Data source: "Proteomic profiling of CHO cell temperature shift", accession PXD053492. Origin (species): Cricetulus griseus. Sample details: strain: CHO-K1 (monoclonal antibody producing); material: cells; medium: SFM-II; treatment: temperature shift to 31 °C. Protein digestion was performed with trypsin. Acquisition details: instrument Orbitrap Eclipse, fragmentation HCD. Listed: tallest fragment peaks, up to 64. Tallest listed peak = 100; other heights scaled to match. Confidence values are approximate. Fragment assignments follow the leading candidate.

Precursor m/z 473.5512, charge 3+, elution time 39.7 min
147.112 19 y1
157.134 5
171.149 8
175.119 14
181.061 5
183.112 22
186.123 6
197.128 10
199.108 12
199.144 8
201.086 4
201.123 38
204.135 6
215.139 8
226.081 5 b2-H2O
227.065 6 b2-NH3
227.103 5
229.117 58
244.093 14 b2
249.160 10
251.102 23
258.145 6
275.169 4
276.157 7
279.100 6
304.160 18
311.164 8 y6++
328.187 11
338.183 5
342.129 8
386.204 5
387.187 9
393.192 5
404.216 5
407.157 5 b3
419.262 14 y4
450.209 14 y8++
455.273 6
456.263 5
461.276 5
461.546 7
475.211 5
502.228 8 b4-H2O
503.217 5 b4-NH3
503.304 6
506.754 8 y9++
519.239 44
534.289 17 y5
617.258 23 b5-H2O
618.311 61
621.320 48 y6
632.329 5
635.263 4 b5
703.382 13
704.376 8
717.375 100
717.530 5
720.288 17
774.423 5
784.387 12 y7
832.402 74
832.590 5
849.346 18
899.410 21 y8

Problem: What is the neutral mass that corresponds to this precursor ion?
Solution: The expression (m/z − 1.00728) × 3 evaluates to 1417.632 Da.

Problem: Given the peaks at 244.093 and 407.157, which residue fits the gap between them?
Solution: The step is 163.064; tyrosine (Y) has residue mass 163.063 and matches it.

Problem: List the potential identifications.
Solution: QDYIDYSDSGKK - confident, 99%
Likely also present: LDVVDQEK [z=2] - 229.117 b2, 276.157 y2, 328.187 b3, 404.216 y3, 519.239 y4, 618.311 y5, 717.375 y6, 832.402 y7